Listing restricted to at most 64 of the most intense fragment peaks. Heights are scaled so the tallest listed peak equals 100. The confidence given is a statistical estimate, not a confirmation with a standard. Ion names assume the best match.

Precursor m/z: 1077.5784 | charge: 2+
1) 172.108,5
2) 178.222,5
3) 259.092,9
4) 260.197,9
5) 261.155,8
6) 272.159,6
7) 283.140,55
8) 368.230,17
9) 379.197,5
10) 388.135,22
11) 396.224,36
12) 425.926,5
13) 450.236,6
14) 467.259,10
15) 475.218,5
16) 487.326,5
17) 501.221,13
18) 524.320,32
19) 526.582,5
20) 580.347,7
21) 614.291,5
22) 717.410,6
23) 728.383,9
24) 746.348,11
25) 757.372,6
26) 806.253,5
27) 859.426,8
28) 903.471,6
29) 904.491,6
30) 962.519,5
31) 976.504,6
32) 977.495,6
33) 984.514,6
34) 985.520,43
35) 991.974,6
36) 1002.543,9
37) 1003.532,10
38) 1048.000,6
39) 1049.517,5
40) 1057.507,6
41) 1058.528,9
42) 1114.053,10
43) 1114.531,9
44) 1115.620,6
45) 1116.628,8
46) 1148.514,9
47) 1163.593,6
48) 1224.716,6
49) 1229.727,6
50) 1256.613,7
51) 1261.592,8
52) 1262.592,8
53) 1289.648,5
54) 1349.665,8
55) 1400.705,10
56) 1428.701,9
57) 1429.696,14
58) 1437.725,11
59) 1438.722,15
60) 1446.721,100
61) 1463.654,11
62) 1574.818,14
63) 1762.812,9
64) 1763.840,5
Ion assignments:
261.16 y3
746.35 y7
859.43 y8
1349.67 y12
1446.72 y13
1574.82 y14
985.52 y18(2+)
467.26 b5
580.35 b6
614.29 y6-17
1428.70 y13-18
1429.70 y13-17
450.24 b5-17
283.14 internal PGQ
396.22 internal LPGQ
475.22 internal PFET
524.32 internal PGQLK
Suggested sequence: ALPGQLKPFETLLS[Formyl]QNQGGK (weak, 40%)
Neutral mass: 2153.142 Da

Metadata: The sample originates from Homo sapiens. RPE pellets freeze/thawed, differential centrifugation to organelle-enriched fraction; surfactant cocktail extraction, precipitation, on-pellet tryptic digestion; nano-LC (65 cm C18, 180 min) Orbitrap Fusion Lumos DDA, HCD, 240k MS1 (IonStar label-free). The sample: material: retinal pigment epithelium, organelle-enriched fraction; clinical group: early AMD (Minnesota Grading System stage 2). The protein sample was treated with trypsin for digestion. Instrument of acquisition: Orbitrap Fusion Lumos.